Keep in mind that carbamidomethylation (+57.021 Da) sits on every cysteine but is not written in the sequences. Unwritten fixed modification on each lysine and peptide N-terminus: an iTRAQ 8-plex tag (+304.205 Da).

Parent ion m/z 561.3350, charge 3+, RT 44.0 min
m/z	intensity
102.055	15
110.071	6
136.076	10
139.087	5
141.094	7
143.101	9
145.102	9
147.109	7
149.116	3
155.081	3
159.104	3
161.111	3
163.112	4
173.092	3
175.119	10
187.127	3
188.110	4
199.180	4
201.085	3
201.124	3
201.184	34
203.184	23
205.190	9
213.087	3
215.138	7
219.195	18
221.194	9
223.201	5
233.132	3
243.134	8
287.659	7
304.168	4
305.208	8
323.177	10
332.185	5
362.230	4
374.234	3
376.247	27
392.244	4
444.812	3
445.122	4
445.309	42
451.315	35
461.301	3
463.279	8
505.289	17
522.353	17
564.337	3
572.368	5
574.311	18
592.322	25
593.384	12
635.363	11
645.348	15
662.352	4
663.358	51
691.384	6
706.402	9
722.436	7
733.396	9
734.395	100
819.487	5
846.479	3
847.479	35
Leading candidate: AESAALIEAAK
Reliability: very strong
Other candidates: n/a
Mods: only the fixed ones | Elemental formula: C60[13C]14H128N18[15N]2O23 | Monoisotopic mass: 1680.9872 Da | Mass error: -2.4 ppm | Share of listed intensity explained: 57% | Bonds covered: 10 of 10 | Protein: CCR4-NOT transcription complex subunit 10 (Cnot10, Q5XIA4)
Annotated peaks:
734.40  b5+
663.36  b4+
847.48  b6+
451.32  y1+
376.25  b1+
592.32  b3+
574.31  b3-H2O+
522.35  y2+
505.29  b2+
645.35  b4-H2O+
102.06  Imm-E
593.38  y3+
635.36  a4+
706.40  a5+
243.13  IE internal
305.21  tag ion
722.44  y4+
215.14  IE-CO internal
819.49  a6+
173.09  EA-CO internal
201.09  EA internal

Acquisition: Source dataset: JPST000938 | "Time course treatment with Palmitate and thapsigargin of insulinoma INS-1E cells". Sample species: Rattus rattus. The sample was digested using trypsin. Fragmentation by HCD; spectra measured on LTQ Orbitrap Velos.